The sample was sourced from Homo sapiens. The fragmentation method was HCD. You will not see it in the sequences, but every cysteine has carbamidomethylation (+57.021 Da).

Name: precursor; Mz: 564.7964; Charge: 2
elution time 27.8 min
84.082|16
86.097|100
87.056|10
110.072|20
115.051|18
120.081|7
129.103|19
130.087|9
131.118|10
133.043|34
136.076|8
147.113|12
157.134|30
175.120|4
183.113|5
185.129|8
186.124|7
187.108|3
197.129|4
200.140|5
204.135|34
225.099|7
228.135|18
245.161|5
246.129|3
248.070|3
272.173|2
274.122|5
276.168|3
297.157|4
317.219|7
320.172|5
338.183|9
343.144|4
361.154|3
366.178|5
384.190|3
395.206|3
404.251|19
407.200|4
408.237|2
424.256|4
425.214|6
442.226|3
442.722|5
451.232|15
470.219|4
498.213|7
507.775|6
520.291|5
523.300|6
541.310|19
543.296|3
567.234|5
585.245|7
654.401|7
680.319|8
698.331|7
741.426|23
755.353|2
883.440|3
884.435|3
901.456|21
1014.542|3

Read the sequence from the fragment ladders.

The precursor, m/z 564.7964 with charge state 2+, has neutral mass 1127.578 Da.

y series, reading in from the C-terminus, initial value water plus a proton (19.018):
y1 147.113: +128.095 = K
y2 204.135: +57.022 = G
y3 317.219: +113.084 = L/I
y4 404.251: +87.032 = S
y5 541.310: +137.059 = H
y6 654.401: +113.091 = L/I
y7 741.426: +87.025 = S
y8 901.456: +160.030 = C(+57.02)
y9 1014.542: +113.086 = L/I
How far from the last y ion to MH+? 114.04 = tentatively N, or G + G

b ladder (N-terminus first), start = proton (1.007):
b 115.051: +114.044 = tentatively N, or G + G
b 228.135: +113.084 = L/I

Sequence with mass gaps: [114.044]LCSLHSLGK. I and L are not distinguished.

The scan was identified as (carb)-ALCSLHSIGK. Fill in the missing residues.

114.044 = (carb)-A (calculated 114.043)
Peptide mass: 1127.576 Da (calculated).

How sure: secure, 99%
Fragment assignments: 84.08 is Imm-K-NH3, 86.10 is Imm-L/I, 87.06 is a1, 110.07 is Imm-H, 115.05 is b1, 129.10 is y1-H2O, 130.09 is y1-NH3, 133.04 is Imm-C(cam), 147.11 is y1, 186.12 is y2-H2O, 187.11 is y2-NH3, 200.14 is a2, 204.14 is y2, 225.10 is internal HS, 228.14 is b2, 246.13 is internal LC-CO, 248.07 is internal CS, 274.12 is internal LC, 317.22 is y3, 320.17 is internal SLH-H2O, 338.18 is internal SLH, 343.14 is internal LCS-H2O, 361.15 is internal LCS, 395.21 is internal HSIG, 404.25 is y4, 425.21 is internal SLHS, 442.23 is y8-H2O(2+), 442.72 is y8-NH3(2+), 451.23 is y8(2+), 498.21 is internal CSLH, 507.78 is y9(2+), 523.30 is y5-H2O, 541.31 is y5, 654.40 is y6, 741.43 is y7, 883.44 is y8-H2O, 884.44 is y8-NH3, 901.46 is y8, 1014.54 is y9